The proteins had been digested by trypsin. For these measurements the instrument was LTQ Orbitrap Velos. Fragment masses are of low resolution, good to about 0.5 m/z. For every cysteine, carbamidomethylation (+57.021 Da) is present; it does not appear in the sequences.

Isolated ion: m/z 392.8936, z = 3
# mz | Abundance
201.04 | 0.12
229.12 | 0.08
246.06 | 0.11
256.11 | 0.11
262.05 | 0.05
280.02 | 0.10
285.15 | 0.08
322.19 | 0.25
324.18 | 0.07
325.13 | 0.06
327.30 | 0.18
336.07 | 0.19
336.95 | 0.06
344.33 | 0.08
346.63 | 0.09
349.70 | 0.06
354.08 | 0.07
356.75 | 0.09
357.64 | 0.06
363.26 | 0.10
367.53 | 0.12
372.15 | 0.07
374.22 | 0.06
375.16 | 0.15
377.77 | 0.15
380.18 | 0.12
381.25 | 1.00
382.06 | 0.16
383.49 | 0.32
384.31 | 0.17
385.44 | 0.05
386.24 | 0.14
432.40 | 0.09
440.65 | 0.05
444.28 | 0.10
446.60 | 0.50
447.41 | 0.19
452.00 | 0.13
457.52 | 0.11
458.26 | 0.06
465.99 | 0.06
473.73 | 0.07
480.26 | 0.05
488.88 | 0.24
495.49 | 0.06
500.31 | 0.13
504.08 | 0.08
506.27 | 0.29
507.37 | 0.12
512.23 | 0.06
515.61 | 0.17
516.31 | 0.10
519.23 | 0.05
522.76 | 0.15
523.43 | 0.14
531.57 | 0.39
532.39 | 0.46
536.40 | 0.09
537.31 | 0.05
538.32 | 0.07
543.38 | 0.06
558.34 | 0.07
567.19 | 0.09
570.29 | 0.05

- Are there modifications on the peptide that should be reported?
  No modification to report.

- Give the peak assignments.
  246.06 [y2] | 375.16 [y3] | 506.27 [y4] | 488.88 [y8^2] | 532.39 [y9^2] | 201.04 [b2] | 558.34 [b5] | 336.07 [b6^2] | 507.37 [y4 iso1]

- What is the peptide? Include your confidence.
  - LSKQTLMEVK (very strong)

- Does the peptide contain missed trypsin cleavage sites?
  Missed after K3; count 1.